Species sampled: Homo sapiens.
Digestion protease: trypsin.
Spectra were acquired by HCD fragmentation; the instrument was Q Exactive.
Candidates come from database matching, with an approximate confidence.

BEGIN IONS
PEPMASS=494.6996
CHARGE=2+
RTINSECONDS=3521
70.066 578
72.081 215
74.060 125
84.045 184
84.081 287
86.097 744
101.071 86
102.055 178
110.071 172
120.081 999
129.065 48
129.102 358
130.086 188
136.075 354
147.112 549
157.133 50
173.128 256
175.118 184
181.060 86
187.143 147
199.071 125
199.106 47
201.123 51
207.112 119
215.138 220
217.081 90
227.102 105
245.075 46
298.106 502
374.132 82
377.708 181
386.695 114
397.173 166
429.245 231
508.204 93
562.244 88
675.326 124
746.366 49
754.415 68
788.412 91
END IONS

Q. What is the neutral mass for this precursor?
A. The calculation (m/z − 1.00728) × 2 returns 987.385 Da.

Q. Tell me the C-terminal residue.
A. Lysine (K)

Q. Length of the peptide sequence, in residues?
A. Residues: 8.

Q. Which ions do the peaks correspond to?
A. 72.081 immonium V; 84.045 immonium E-H2O; 84.081 immonium K-NH3; 102.055 a1+; 120.081 immonium F; 129.102 y1-H2O+; 130.086 y1-NH3+; 147.112 y1+; 217.081 a2+; 245.075 b2+; 298.106 y2+; 374.132 b3-H2O+; 397.173 y3+; 508.204 y4-H2O+

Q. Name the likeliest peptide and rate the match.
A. EDFAEVC(+47.98)K [90%]

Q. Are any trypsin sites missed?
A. No missed sites.

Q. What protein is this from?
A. Multiple myeloma tumor-associated protein 2 (MMTAG2, Q9BU76), residues 97 to 104.